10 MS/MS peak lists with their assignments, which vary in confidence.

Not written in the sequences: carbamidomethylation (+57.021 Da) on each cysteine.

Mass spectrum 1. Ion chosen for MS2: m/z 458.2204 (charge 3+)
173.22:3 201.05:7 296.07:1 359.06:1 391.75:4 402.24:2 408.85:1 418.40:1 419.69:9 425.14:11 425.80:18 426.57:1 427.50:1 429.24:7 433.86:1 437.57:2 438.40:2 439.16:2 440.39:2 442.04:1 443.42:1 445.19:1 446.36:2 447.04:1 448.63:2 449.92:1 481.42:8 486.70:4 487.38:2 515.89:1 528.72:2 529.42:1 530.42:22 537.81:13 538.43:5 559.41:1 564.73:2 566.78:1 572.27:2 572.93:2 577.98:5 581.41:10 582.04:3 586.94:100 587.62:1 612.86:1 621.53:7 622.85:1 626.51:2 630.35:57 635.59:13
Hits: {"ISLSANRT(+79.97)STDK": "55%", "ISLSANRTST(+79.97)DK": "25%", "ISLSANRTS(+79.97)TDK": "15%"}
Matched peaks for the first candidate: {"586.94": "y10^2", "630.35": "y11^2", "530.42": "y9^2", "425.80": "prec-H3PO4^3", "537.81": "y10-H3PO4^2", "581.41": "y11-H3PO4^2", "481.42": "y9-H3PO4^2", "201.05": "b2", "486.70": "y8^2"}

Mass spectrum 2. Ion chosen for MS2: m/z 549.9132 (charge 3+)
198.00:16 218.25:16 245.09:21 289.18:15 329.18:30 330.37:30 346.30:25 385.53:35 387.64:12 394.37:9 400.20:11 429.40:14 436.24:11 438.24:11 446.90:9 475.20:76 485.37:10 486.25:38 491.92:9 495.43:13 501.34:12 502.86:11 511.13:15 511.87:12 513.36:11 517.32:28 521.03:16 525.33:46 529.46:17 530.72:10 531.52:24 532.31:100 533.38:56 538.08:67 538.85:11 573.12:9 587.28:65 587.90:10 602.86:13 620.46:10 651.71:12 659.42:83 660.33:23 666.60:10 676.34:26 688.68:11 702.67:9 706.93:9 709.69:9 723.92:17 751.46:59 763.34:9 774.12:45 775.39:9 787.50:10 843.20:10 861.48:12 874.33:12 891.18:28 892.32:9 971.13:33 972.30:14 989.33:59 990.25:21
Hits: {"NSYS(+79.97)ELSQIAEQAK": "75%", "NS(+79.97)YSELSQIAEQAK": "25%"}
Matched peaks for the first candidate: {"532.31": "b4", "659.42": "y6", "475.20": "y4", "587.28": "b10^2", "751.46": "b13^2", "989.33": "b8", "774.12": "b6", "486.25": "b8-H2O^2", "517.32": "prec-H3PO4^3", "676.34": "b6-H3PO4", "346.30": "y3", "660.33": "y6 M+1", "990.25": "b8 M+1", "723.92": "y12^2", "218.25": "y2", "495.43": "b8^2", "602.86": "b11-H3PO4^2", "874.33": "y8", "861.48": "b7", "651.71": "b11^2", "502.86": "b9-H3PO4^2", "787.50": "y7", "394.37": "y7^2", "702.67": "b13-H3PO4^2", "763.34": "b7-H3PO4"}

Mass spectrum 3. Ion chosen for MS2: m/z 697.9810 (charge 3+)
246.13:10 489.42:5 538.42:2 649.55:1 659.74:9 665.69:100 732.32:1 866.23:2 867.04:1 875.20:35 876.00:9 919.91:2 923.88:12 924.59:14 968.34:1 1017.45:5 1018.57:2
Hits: {"RPPGYAFLDFEDS(+79.97)RDAR": "90%"}
Matched peaks: {"665.69": "prec-H3PO4^3", "875.20": "b15-H3PO4^2", "923.88": "b15^2", "246.13": "y2", "489.42": "y8-H3PO4^2", "1017.45": "b9", "1018.57": "b9 M+1"}

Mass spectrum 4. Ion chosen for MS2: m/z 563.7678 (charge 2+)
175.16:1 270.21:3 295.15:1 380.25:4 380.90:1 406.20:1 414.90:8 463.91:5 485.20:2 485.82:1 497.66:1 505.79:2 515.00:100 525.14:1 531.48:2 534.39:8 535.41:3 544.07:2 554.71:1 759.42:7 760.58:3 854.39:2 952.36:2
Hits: {"GDVY(+79.97)PVQLR": "35%", "S(+79.97)LSPKPFDR": "20%", "none of these": "45%"}
Matched peaks for the first candidate: {"515.00": "b4 or y4", "270.21": "y2-H2O", "952.36": "b8"}

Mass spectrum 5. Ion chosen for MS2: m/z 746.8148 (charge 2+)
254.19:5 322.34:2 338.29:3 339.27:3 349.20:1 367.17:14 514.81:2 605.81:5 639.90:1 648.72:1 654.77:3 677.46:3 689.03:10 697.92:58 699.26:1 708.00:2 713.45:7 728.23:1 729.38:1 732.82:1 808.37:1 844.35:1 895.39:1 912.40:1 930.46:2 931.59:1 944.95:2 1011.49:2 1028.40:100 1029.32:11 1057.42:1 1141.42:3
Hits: {"AIS(+79.97)LPSS(+79.97)PQNYR": "85%", "AIS(+79.97)LPS(+79.97)SPQNYR": "15%"}
Matched peaks for the first candidate: {"1028.40": "y8", "697.92": "prec-H3PO4^2", "367.17": "b4-H3PO4", "1029.32": "y8 M+1", "605.81": "y10-H3PO4^2", "254.19": "b3-H3PO4", "1141.42": "y9", "677.46": "y5", "338.29": "y2", "654.77": "y10^2", "930.46": "y8-H3PO4", "514.81": "y8^2", "1057.42": "b10-H3PO4", "931.59": "y8-H3PO4 M+1"}

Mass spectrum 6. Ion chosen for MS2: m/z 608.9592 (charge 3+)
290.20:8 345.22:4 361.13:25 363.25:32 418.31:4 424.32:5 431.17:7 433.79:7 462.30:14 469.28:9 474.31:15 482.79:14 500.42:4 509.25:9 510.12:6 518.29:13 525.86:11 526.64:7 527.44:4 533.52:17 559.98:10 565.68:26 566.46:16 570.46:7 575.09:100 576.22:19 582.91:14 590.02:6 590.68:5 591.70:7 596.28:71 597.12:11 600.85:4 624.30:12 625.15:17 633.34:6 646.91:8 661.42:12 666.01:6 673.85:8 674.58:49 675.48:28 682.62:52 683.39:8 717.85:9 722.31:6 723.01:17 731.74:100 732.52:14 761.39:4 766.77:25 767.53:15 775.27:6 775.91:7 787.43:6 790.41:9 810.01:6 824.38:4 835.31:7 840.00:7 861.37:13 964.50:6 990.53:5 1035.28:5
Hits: {"SKS(+79.97)LEPLEAEQAVSEK": "55%", "S(+79.97)KSLEPLEAEQAVSEK": "45%"}
Matched peaks for the first candidate: {"731.74": "b13^2", "682.62": "b12^2", "363.25": "y3", "723.01": "b13-H2O^2", "533.52": "y5", "625.15": "b5", "462.30": "y4", "582.91": "b10^2", "482.79": "b8^2", "518.29": "b9^2", "861.37": "y8", "661.42": "y6", "624.30": "b6-H3PO4", "509.25": "b9-H2O^2", "469.28": "b9-H3PO4^2", "790.41": "y7", "646.91": "b11^2", "433.79": "b8-H3PO4^2", "431.17": "y8^2", "840.00": "b15^2", "835.31": "b7", "722.31": "b6", "633.34": "b12-H3PO4^2", "964.50": "b8", "990.53": "y9", "418.31": "b7^2", "600.85": "y11^2", "345.22": "y3-H2O"}

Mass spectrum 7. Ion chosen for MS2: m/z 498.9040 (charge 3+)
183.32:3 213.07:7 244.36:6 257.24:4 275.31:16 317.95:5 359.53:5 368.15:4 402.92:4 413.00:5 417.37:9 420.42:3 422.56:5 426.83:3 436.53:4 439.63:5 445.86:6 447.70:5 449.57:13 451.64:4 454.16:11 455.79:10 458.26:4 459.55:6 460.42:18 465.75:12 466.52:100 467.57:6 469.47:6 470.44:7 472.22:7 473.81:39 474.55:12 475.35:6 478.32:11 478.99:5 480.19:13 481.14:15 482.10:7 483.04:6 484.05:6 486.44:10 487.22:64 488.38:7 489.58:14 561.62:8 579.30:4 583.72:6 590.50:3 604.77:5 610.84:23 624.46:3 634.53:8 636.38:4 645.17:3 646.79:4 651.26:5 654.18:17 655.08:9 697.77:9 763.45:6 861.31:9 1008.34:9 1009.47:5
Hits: {"TSS(+79.97)HSAPLFPDKK": "45%", "TSSHS(+79.97)APLFPDKK": "45%"}
Matched peaks for the first candidate: {"466.52": "prec-H3PO4^3", "487.22": "y4", "610.84": "b11^2", "654.18": "y11^2", "275.31": "y2", "455.79": "b9-H3PO4^2", "697.77": "y12^2", "1008.34": "b9", "861.31": "b8", "634.53": "y5", "488.38": "y4 M+1", "763.45": "b8-H3PO4", "604.77": "y11-H3PO4^2", "651.26": "b6", "1009.47": "b9 M+1", "458.26": "y8^2"}

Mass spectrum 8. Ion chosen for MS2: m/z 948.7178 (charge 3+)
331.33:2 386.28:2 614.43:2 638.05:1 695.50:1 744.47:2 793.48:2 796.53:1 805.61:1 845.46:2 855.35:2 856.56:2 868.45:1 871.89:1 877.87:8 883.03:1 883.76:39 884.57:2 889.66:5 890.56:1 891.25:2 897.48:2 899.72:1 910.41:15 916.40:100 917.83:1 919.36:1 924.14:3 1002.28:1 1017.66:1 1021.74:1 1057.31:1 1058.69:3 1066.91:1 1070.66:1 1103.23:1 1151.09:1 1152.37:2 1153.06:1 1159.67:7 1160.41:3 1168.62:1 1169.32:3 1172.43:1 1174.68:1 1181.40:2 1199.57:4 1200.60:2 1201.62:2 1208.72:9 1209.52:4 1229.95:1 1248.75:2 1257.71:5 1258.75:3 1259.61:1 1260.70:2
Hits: {"RGGDVES(+79.97)GKS(+79.97)EHADSDSDTFYIPSK": "80%", "none of these": "20%"}
Matched peaks: {"916.40": "prec-H3PO4^3", "1208.72": "b22-H3PO4^2", "877.87": "y23^3", "1152.37": "b21-H3PO4^2", "793.48": "b14^2", "856.56": "y15^2", "331.33": "y3", "845.46": "b16-H3PO4^2"}

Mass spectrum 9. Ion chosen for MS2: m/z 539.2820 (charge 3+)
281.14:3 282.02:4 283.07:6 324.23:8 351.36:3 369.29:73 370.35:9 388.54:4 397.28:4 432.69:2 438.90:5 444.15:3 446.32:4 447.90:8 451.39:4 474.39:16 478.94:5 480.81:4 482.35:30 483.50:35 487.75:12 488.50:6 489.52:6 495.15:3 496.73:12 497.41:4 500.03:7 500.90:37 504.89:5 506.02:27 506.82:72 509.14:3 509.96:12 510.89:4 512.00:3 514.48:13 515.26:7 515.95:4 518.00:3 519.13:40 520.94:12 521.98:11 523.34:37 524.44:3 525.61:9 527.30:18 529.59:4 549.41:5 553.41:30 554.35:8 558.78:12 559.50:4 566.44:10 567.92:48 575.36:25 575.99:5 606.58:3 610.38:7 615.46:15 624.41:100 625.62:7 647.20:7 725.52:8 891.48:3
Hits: {"RS(+79.97)PKPSSATAALPPR": "70%", "RSPKPSS(+79.97)ATAALPPR": "15%", "RSPKPS(+79.97)SATAALPPR": "10%"}
Matched peaks for the first candidate: {"624.41": "y6", "369.29": "y3", "506.82": "prec-H3PO4^3", "567.92": "b11^2", "519.13": "b11-H3PO4^2", "523.34": "b10-H2O^2", "483.50": "b10-H3PO4^2", "553.41": "y5", "482.35": "y4", "575.36": "b12-H3PO4^2", "615.46": "b12-H2O^2", "558.78": "b11-H2O^2", "496.73": "b9^2", "370.35": "y3 M+1", "725.52": "y7", "554.35": "y5 M+1", "447.90": "b9-H3PO4^2", "324.23": "b2", "549.41": "b4", "451.39": "b4-H3PO4", "397.28": "b8-H3PO4^2", "446.32": "b8^2", "891.48": "b8"}

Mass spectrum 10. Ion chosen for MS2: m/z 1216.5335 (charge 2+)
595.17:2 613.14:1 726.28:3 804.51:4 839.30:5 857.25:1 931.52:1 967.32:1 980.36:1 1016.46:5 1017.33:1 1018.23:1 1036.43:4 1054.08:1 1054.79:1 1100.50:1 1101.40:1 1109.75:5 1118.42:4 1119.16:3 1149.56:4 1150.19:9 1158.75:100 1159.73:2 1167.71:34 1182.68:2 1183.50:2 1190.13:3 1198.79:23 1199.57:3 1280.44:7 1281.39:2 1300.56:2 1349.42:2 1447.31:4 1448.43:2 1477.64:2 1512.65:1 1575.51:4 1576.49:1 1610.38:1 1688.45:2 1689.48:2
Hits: {"ETLESALLKS(+79.97)PS(+79.97)PDNNNVSEK": "90%"}
Matched peaks: {"1167.71": "prec-H3PO4^2", "1280.44": "y11", "839.30": "b8-H2O", "1016.46": "y9", "1575.51": "y13", "1447.31": "y12", "804.51": "y7", "726.28": "b7-H2O", "1349.42": "y12-H3PO4", "1281.39": "y11 M+1", "1477.64": "y13-H3PO4", "1448.43": "y12 M+1", "1576.49": "y13 M+1", "1017.33": "y9 M+1"}

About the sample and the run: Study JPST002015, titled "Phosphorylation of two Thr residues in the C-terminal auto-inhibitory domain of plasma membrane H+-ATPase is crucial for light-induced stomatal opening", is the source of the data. Sample origin: Arabidopsis thaliana. Guard cell protoplasts stopped with TCA; urea lysis, reduction/alkylation, Lys-C/trypsin digestion, phosphopeptide enrichment by HAMMOC (lactic acid-modified titania); nanoLC-MS/MS on C18, LTQ-Orbitrap, DDA top-10. The protease here was trypsin. MS/MS acquired on LTQ Orbitrap. Fragment m/z values are accurate only to about 0.5.